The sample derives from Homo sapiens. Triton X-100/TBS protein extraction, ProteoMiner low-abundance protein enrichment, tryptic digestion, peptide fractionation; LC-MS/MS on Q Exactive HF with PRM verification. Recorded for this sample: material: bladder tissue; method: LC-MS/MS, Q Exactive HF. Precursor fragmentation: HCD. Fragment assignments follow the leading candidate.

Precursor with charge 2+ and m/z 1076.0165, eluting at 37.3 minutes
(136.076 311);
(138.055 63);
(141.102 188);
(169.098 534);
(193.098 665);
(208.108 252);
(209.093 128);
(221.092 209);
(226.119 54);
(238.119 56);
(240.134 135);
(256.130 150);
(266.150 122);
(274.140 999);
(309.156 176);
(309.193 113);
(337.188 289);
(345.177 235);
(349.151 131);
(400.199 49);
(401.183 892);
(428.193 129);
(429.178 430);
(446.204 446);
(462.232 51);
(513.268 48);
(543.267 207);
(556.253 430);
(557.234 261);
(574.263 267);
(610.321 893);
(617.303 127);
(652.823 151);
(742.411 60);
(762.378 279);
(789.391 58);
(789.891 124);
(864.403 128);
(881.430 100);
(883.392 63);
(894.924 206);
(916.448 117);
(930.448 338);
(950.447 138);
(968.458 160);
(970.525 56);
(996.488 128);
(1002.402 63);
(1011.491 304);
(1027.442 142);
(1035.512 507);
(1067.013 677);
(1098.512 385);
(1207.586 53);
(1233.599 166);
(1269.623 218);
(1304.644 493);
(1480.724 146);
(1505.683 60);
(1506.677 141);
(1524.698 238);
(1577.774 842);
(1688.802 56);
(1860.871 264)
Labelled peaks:
- y3 +PAS, 274.14
- y4 +A, 345.18
- y6 +PA, 513.27
- y7 +P, 610.32
- y10 +PSS, 881.43
- y12 +PG, 1035.51
- y14 +PH, 1269.62
- y16 +PN, 1480.72
- y17 +P, 1577.77
- y17^2, 789.39
- b2 +QP, 226.12
- b4 +GY, 446.20
- b5 +Q, 574.26
- y3-H2O, 256.13
- y18-NH3, 1688.80
- b2-H2O, 208.11
- b2-NH3, 209.09
- b4-H2O, 428.19
- b4-NH3, 429.18
- b5-H2O, 556.25
- b5-NH3, 557.23
- b8-H2O, 864.40
- b10-H2O, 1098.51
- b15-NH3, 1524.70
- b18-H2O^2, 894.92
- b19-NH3, 1860.87
- b19-H2O^2, 930.45
- parent-H2O^2, 1067.01
- int. PA-CO, 141.10
- int. PA, 169.10
- int. GY-CO, 193.10
- int. GY, 221.09
- int. PAA, 240.13
- int. PPA, 266.15
- int. PPN, 309.16
- int. PPAA, 337.19
- int. GYQ, 349.15
- int. PPNPH, 543.27
- Y immonium, 136.08
Peptide call: QPGYQPPNPHPGPSSPPAAPAS
Conf.: confident, 99%
Alternative assignments: none found
Modified residues: none | Explained intensity: 75% | Backbone bonds with an ion: 11 of 21